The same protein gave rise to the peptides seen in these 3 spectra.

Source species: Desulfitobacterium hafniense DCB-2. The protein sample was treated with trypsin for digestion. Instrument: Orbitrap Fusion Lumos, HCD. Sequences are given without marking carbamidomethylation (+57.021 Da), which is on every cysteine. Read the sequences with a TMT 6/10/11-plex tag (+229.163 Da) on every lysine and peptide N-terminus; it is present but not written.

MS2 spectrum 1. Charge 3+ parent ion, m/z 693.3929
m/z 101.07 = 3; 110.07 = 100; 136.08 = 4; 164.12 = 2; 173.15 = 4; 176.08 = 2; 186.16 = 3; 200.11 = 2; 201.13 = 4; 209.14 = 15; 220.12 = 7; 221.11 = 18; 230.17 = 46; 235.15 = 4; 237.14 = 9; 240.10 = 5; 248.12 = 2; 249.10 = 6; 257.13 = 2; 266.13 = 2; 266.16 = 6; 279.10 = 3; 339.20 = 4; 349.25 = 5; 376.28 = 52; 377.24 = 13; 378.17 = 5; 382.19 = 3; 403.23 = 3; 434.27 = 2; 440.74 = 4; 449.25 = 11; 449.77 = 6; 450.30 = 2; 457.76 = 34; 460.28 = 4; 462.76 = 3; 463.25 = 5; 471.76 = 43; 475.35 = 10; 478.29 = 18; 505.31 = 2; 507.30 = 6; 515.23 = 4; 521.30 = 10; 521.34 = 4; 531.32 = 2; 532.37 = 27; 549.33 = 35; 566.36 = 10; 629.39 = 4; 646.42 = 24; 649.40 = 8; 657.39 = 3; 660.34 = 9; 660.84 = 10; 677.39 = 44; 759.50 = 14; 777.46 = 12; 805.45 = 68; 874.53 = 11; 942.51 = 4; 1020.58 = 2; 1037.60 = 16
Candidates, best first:
* FTAQQHVYDINGVK	0.99
Fragment matches: 101.07 imm(Q) | 110.07 imm(H) | 136.08 imm(Y) | 200.11 int. AQ | 209.14 int. HV-CO | 230.17 cleaved tag | 237.14 int. HV | 257.13 int. QQ | 266.13 int. QH | 279.10 int. YD | 349.25 a1 | 376.28 y1 | 377.24 b1 | 378.17 int. VYD | 450.30 a2 | 460.28 b2-H2O | 462.76 b6-H2O(2+) | 463.25 b6-NH3(2+) | 471.76 b6(2+) | 475.35 y2 | 478.29 b2 | 515.23 int. HVYD | 521.30 b7(2+) | 521.34 a3 | 531.32 b3-H2O | 532.37 y3 | 549.33 b3 | 629.39 y4-NH3 | 646.42 y4 | 649.40 a4 | 660.34 b9(2+) | 660.84 b9(2+) iso1 | 677.39 b4 | 759.50 y5 | 777.46 a5 | 805.45 b5 | 874.53 y6 | 942.51 b6 | 1020.58 y7-NH3 | 1037.60 y7

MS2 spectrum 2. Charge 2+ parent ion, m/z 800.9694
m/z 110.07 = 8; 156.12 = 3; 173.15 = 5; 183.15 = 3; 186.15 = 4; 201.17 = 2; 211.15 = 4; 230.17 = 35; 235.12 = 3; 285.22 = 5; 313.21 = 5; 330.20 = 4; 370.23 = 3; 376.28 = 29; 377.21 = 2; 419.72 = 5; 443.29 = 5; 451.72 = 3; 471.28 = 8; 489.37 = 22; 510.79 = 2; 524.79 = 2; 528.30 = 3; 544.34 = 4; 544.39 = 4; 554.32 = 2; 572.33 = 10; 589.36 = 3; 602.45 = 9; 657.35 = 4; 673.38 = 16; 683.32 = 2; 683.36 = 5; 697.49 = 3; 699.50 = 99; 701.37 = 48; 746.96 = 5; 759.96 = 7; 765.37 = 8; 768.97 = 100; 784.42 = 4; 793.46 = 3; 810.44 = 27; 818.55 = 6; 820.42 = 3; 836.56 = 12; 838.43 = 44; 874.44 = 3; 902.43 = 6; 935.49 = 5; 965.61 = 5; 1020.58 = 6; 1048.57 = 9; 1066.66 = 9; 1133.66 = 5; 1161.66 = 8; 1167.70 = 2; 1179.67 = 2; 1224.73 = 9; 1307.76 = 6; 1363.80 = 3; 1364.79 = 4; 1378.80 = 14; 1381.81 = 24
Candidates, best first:
* M[Oxidation]GTTEHPLLK	0.99
Fragment matches: 110.07 imm(H) | 230.17 cleaved tag | 370.23 b2-CH4SO | 376.28 y1 | 377.21 b1 | 451.72 b6(2+) | 471.28 b3-CH4SO | 489.37 y2 | 572.33 b4-CH4SO | 602.45 y3 | 699.50 y4 | 701.37 b5-CH4SO | 765.37 b5 | 768.97 parent-CH4SO(2+) | 836.56 y5 | 838.43 b6-CH4SO | 874.44 a6 | 902.43 b6 | 935.49 b7-CH4SO | 965.61 y6 | 1048.57 b8-CH4SO | 1066.66 y7 | 1161.66 b9-CH4SO | 1167.70 y8 | 1224.73 y9

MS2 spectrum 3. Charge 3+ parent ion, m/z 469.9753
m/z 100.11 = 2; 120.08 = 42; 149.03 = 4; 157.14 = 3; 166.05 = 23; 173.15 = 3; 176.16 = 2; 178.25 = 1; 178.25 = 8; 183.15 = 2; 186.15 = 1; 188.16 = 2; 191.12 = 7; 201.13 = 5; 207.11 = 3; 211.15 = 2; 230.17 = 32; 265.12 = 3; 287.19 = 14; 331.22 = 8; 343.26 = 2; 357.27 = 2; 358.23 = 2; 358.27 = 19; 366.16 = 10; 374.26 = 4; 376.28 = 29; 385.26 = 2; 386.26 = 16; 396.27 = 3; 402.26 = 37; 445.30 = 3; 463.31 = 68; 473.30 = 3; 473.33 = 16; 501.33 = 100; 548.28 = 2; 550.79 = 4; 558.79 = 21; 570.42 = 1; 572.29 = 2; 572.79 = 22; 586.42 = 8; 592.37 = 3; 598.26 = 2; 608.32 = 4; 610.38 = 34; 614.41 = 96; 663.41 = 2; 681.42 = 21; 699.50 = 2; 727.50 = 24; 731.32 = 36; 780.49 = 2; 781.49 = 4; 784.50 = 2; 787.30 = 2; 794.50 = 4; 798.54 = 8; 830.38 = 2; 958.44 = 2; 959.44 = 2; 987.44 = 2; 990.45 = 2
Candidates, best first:
* TAVILAFSK	0.99
Fragment matches: 120.08 imm(F) | 230.17 cleaved tag | 331.22 b1 | 358.27 y1-H2O | 374.26 a2 | 376.28 y1 | 402.26 b2 | 445.30 y2-H2O | 463.31 y2 | 473.33 a3 | 501.33 b3 | 586.42 a4 | 592.37 y3-H2O | 610.38 y3 | 614.41 b4 | 663.41 y4-H2O | 681.42 y4 | 699.50 a5 | 727.50 b5 | 794.50 y5 | 798.54 b6

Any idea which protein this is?
[methyl-Co(III) glycine betaine-specific corrinoid protein]--tetrahydrofolate methyltransferase (mtgA, Q24SP6).

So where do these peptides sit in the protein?
FTAQQHVYDINGVK (4-17), TAVILAFSK (150-158), MGTTEHPLLK (295-304).

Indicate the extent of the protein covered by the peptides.
They account for 33 of the protein's 306 residues (11%).